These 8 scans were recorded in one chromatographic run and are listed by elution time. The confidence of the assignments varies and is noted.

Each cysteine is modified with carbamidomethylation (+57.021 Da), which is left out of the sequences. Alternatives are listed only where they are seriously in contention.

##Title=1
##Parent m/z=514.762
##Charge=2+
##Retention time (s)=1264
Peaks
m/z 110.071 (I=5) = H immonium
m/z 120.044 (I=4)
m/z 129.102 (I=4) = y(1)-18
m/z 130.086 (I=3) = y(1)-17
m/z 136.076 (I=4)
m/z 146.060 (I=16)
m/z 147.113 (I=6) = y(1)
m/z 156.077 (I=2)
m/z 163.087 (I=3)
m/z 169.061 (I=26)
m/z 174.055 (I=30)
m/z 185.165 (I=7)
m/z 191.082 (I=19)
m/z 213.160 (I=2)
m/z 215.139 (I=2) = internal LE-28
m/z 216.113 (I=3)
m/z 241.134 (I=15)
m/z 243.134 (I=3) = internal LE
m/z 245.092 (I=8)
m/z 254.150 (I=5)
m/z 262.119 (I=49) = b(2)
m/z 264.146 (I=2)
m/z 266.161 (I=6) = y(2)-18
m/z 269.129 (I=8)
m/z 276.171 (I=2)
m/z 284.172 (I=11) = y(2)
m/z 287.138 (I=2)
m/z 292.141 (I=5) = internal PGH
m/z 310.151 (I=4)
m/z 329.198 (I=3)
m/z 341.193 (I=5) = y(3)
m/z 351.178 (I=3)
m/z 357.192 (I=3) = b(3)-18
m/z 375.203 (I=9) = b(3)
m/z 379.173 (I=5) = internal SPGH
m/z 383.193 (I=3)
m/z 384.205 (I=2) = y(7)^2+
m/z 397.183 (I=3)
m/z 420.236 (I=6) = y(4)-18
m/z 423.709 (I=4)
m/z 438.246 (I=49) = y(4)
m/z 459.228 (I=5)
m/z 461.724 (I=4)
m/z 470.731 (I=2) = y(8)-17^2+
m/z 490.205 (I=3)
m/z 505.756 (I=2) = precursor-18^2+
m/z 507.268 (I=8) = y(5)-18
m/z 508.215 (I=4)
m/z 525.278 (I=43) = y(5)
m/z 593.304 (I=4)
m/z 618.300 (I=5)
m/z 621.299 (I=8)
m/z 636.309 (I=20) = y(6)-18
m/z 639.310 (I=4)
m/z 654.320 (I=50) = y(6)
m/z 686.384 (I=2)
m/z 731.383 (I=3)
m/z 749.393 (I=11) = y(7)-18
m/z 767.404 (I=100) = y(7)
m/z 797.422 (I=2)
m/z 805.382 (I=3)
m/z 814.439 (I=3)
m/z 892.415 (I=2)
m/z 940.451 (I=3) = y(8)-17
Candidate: AW(+3.99)LESPGHK 90%

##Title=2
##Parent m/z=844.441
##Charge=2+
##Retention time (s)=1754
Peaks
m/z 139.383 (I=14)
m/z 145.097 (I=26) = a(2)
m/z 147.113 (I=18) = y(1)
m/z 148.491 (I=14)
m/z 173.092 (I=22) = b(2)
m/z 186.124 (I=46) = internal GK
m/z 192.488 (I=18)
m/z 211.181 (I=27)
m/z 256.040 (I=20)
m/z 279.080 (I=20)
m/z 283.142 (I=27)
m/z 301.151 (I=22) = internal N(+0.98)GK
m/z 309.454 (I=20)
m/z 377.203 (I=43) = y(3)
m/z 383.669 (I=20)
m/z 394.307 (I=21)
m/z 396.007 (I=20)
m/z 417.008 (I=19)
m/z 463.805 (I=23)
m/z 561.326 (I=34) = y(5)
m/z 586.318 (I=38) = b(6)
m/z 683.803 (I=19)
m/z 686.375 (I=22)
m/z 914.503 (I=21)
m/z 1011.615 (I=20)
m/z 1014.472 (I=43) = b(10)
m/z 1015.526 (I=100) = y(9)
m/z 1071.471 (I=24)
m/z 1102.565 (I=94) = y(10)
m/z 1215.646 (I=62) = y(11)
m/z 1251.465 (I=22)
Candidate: TAN(+0.98)GKLSPDEIALTEK 90%

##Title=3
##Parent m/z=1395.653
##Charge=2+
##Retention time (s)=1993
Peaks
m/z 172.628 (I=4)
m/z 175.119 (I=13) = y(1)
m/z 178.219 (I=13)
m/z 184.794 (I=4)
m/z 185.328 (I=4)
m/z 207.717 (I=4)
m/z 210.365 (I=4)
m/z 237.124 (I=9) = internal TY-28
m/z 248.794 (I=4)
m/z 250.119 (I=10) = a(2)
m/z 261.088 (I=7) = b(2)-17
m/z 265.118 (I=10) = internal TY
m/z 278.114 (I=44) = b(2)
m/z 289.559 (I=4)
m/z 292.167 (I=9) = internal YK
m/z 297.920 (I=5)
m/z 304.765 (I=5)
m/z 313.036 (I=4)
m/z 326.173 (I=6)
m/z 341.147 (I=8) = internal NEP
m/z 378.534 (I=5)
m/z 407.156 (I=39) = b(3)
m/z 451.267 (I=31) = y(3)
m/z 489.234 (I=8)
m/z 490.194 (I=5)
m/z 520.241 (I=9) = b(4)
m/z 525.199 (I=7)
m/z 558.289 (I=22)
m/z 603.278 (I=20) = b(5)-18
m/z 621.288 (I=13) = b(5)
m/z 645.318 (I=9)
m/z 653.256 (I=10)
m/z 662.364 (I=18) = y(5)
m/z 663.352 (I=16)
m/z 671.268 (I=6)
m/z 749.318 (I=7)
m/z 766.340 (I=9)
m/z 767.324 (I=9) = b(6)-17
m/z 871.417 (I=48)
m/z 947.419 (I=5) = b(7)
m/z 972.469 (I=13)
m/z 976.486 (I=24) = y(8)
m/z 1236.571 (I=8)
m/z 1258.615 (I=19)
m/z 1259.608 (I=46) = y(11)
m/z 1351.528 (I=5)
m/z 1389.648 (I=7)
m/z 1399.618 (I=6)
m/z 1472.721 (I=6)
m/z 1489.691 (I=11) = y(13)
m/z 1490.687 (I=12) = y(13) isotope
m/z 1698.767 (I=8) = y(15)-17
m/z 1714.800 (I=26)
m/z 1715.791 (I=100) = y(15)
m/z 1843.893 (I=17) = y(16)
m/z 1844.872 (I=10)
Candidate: NYEITYYKPETEPAN(+0.98)ANEPNYIR 90%

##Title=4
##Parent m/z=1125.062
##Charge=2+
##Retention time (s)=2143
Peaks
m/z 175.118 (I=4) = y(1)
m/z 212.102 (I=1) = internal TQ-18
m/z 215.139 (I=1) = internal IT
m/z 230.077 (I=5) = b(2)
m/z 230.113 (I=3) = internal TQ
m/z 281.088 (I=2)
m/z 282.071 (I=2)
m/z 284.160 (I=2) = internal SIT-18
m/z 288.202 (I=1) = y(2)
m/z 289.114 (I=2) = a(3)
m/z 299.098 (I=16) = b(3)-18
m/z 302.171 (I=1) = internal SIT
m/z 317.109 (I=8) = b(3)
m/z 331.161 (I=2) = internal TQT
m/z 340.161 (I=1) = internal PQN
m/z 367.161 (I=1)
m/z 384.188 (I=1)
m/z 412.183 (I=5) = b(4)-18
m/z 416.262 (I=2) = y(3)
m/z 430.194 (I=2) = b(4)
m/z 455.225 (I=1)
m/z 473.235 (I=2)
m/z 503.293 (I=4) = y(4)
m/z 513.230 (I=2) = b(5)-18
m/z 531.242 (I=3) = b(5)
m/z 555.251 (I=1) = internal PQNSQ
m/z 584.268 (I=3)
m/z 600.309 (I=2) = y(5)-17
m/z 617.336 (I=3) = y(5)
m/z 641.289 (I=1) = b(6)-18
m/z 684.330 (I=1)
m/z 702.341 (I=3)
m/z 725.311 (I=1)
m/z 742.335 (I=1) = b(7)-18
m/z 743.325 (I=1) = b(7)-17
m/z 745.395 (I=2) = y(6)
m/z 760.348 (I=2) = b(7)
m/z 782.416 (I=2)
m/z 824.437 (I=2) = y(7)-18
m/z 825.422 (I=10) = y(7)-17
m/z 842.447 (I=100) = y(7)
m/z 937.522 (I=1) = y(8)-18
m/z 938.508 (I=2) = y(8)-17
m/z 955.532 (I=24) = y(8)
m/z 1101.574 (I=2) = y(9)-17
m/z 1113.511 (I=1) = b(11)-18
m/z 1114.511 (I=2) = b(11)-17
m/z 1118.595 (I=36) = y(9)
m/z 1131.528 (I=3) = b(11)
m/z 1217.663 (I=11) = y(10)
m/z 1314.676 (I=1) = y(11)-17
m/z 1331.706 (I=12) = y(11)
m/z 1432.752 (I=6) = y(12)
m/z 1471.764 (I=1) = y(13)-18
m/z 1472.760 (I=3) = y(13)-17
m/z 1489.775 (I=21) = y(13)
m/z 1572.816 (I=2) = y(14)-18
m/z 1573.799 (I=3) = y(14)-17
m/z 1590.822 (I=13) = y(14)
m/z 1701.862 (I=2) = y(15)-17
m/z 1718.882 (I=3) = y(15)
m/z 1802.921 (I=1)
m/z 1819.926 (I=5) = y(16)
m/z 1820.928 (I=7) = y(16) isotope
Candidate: N(+0.98)NSITQTGTNVYLPQNSQLR 60%; or NN(+0.98)SITQTGTNVYLPQNSQLR 35%

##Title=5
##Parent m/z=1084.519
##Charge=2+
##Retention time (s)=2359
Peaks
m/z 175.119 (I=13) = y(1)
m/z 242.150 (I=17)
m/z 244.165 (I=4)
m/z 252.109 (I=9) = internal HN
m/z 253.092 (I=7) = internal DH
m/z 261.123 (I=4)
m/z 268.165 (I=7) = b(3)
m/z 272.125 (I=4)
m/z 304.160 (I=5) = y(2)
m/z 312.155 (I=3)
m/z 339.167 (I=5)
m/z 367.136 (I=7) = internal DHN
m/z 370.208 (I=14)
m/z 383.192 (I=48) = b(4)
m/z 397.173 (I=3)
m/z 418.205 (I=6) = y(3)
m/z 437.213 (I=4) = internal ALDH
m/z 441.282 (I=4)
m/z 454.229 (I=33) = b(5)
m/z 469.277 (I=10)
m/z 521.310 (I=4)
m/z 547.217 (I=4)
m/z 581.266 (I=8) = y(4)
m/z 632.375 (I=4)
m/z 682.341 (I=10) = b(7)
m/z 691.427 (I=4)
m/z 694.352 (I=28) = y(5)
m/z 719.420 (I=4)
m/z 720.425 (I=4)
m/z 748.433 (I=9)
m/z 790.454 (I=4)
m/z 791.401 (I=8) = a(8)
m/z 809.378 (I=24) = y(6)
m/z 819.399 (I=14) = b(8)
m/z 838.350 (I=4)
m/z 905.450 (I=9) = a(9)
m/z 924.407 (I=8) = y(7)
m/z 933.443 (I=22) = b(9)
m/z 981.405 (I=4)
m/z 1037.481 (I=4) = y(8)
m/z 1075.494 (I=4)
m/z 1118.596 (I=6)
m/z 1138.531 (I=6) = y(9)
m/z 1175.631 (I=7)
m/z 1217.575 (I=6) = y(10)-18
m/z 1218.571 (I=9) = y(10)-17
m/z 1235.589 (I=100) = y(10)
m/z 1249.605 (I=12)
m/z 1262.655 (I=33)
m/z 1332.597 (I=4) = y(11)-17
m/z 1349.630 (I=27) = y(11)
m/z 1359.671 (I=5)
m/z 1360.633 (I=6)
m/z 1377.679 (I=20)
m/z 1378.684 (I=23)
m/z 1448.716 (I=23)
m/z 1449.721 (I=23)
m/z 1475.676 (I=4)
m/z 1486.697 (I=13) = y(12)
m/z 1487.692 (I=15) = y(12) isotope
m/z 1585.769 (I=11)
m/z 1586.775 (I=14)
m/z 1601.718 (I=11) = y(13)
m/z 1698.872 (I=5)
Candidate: (+26.02)-AGLDALDHNPTLDDIYNER 90%

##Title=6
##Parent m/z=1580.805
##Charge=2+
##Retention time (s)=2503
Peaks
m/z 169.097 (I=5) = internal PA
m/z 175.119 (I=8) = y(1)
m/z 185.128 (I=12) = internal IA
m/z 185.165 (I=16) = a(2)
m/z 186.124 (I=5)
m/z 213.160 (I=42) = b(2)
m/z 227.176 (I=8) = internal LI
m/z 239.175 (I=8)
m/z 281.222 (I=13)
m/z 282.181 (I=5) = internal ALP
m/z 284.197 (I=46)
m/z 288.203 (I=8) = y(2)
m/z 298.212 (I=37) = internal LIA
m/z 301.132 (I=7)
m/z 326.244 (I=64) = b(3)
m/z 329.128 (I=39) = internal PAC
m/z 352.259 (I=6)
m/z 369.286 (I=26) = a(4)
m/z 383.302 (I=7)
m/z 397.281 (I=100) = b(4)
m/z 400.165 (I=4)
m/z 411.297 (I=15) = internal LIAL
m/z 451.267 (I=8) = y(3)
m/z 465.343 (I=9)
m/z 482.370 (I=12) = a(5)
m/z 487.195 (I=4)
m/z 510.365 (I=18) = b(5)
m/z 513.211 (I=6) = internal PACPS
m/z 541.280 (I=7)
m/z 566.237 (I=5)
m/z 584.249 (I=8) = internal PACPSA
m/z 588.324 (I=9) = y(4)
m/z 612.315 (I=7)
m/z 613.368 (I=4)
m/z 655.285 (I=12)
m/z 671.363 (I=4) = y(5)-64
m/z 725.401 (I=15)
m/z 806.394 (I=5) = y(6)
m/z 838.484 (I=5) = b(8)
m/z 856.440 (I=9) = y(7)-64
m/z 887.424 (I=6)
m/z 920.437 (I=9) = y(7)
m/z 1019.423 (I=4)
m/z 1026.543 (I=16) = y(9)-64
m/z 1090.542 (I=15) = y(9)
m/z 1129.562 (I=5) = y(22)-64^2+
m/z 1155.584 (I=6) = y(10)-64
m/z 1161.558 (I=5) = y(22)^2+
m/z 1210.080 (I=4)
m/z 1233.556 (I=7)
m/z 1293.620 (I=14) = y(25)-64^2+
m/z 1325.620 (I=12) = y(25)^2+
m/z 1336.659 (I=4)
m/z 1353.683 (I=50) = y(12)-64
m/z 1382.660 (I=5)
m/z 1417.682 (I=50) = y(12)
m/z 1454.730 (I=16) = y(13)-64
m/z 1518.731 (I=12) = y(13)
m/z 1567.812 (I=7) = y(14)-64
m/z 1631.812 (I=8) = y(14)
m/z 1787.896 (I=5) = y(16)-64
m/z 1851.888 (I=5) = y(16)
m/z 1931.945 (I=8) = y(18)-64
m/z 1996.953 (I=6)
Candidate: VLIALPACPSAAGSGYLTPTEGINAM(+15.99)HYLR with an M+1 precursor 99%

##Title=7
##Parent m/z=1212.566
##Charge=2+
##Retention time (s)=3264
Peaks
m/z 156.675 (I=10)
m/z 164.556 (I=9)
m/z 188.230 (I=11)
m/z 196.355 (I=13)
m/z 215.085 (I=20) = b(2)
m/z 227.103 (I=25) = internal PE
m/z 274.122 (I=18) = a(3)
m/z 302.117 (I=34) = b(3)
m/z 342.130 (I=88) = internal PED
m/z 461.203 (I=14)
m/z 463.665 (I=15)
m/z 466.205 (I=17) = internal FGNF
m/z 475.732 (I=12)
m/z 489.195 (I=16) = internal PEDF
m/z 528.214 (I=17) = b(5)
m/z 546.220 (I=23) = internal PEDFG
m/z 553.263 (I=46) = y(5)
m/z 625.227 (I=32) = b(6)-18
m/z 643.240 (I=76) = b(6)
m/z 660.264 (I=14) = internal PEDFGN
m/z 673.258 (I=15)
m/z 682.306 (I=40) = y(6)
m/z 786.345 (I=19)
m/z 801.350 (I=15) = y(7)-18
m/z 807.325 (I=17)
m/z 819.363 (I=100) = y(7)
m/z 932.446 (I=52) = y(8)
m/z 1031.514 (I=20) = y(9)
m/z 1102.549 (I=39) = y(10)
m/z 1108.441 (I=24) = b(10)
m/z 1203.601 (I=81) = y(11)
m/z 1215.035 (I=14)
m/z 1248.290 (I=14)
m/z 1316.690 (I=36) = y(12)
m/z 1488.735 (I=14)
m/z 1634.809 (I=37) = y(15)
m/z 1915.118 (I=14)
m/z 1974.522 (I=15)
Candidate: (+26.02)-MGSPEDFGNFITAVIHEGSFDK 85%; or another sequence or form 15%

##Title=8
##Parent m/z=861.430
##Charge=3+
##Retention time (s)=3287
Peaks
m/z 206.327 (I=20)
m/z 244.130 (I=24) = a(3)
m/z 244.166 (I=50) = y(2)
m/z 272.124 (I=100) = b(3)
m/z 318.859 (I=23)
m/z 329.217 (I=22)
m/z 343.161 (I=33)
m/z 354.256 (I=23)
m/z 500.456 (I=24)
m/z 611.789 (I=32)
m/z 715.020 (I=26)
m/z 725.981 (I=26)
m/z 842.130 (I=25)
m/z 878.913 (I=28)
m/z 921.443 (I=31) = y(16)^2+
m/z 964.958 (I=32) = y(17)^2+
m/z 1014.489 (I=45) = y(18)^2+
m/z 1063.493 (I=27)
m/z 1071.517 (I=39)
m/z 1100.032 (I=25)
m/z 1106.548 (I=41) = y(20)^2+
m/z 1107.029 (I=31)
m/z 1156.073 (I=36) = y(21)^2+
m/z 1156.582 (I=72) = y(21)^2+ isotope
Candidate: DGVVALVSDITNIVNYGNQNTIPK, carrying a calcium ion in place of two protons (+37.947 Da) at an undetermined site 40%; or another sequence or form 60%

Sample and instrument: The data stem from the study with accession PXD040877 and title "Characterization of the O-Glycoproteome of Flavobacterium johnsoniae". Species of origin: Flavobacterium johnsoniae UW101. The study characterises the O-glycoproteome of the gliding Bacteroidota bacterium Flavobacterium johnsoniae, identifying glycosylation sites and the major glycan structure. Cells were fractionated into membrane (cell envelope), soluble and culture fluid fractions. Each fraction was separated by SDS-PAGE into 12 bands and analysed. Conditions of this sample: strain: UW101; extract: SDS-PAGE gel bands, trypsin digest. Proteolytic enzyme: trypsin. The mass spectrometer used for acquisition was Orbitrap Fusion Lumos.